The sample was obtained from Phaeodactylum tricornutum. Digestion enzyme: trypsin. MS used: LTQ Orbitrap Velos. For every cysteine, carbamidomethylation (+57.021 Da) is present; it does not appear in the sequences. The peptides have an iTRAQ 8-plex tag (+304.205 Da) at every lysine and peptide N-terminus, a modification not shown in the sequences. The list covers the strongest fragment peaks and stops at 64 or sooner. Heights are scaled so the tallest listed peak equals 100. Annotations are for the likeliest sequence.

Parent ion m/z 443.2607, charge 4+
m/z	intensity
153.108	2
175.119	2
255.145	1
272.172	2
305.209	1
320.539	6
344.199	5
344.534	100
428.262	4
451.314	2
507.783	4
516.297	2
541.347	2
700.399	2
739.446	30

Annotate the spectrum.
175.119	y1 +R
272.172	y2 +P
428.262	y4 +GV
541.347	y5 +L
739.446	y7 +PT
516.297	b6++
344.534	b6+++
700.399	b10++
255.145	y2-NH3
507.783	b6-NH3++

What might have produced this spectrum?
RADRLDPTLGVPR - confident, 99%

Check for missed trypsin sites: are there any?
missed=2; after R1 and R4.

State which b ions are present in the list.
b6 and b10.